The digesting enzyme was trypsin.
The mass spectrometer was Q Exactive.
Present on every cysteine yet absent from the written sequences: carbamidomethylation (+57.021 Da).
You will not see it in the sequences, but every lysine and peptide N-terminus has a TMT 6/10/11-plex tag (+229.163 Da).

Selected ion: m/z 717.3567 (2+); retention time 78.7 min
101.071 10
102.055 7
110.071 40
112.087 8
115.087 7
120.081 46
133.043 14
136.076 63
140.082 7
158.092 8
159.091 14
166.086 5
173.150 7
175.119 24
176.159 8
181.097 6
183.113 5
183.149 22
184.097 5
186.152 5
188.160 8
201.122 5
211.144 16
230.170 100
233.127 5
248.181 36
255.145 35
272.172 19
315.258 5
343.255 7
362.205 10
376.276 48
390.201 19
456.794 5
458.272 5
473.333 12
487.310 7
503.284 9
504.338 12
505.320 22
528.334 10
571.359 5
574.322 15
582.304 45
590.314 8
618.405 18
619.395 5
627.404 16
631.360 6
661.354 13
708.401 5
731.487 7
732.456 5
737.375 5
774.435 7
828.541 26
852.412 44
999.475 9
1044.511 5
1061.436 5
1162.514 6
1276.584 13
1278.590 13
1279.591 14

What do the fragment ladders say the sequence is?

The neutral mass of the precursor (m/z 717.3567, 2+) is 1432.699 Da.

Take water plus a proton (19.018) as the start and read the y series from the C-terminus:
y1 175.119: +156.101 = R
y2 272.172: +97.053 = P
y4 582.304: +310.132 = possibly F + Y (order not shown)
y 1044.511: +462.207 = an unread stretch
Final y -> MH+: 389.20 = C(+57.02) with the terminal +229.16

The b ladder begins at 1.007 (a proton) and is read from the N-terminus:
b1 390.201: +389.194 = C(+57.02) with the terminal +229.16
b2 503.284: +113.083 = L/I
b3 574.322: +71.038 = A
b5 852.412: +278.090 = possibly D + Y, or F + M, or M + M(+15.99) (order not shown)
b6 999.475: +147.063 = F
What is left from the last b ion to MH+ less water: 416.22 = an unread stretch

b 999.475 plus y 272.172 differs from the neutral mass plus two protons by 163.07 = Y

So far the sequence reads CLA<278.090>FYPR, with masses in place of the unread parts. L = Leu or Ile.

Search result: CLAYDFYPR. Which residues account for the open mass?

The gap of 278.090 is YD, calculated 278.090.
Total: 1432.701 Da calculated, 1432.699 Da from the precursor.

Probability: 0.99
Fragment matches: 230.17 -> tag ion, 136.08 -> Imm-Y, 120.08 -> Imm-F, 582.30 -> y_4, 852.41 -> b_5, 255.15 -> y_2-NH3, 175.12 -> y_1, 390.20 -> b_1, 272.17 -> y_2, 574.32 -> b_3, 133.04 -> Imm-C(cam), 362.21 -> a_1, 999.48 -> b_6, 503.28 -> b_2, 158.09 -> y_1-NH3, 112.09 -> Imm-R-NH3, 1044.51 -> y_8